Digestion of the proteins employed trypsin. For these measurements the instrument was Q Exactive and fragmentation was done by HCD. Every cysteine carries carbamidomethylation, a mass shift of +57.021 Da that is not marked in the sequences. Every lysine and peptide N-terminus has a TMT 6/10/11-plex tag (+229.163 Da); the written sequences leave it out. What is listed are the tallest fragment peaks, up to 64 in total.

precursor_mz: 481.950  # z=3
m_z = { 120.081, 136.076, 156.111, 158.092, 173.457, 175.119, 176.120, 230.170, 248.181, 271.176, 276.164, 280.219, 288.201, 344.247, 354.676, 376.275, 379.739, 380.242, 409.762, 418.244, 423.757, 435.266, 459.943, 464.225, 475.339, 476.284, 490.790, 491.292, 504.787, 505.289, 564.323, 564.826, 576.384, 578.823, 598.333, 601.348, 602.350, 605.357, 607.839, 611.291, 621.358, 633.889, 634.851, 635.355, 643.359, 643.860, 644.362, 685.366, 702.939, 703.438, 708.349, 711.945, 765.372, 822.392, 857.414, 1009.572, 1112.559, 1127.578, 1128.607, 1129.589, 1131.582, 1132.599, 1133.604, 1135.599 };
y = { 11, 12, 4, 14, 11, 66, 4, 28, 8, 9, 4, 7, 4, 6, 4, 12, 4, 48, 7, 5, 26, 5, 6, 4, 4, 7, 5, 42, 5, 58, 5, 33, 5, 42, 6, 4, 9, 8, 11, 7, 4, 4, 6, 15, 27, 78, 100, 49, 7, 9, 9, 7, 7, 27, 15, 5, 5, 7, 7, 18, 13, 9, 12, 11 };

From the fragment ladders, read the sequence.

Precursor m/z 481.950 at 3+ works out to 1442.828 Da neutral mass.

From the C-terminus, the y series, with water plus one proton (19.018) as its origin:
y1 175.119: +156.101 = R
y2 288.201: +113.082 = L/I
y3 435.266: +147.065 = F
y4 598.333: +163.067 = Y
y5 685.366: +87.033 = S
y7 857.414: +172.048 = tentatively D + G, order unknown
From: last y ion; to: whole peptide (MH+); difference: 586.42 = K(+229.16) with the terminal +229.16

So far the sequence reads K<172.048>SYFLR, with masses in place of the unread parts. Mass does not tell L from I, so L stands for either.

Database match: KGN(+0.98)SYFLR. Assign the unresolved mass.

- GN(+0.98): calculated 172.048, observed 172.048
Its calculated mass is 1442.829 Da, and the precursor gives 1442.828.

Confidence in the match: 99%
Peak labels: 175.12 [y1], 288.20 [y2], 435.27 [y3], 598.33 [y4], 685.37 [y5], 857.41 [y7], 380.24 [b3++], 423.76 [b4++], 1009.57 [b5], 505.29 [b5++], 578.82 [b6++], 158.09 [y1-NH3], 271.18 [y2-NH3], 418.24 [y3-NH3], 120.08 [Imm-F], 136.08 [Imm-Y], 230.17 [intact tag]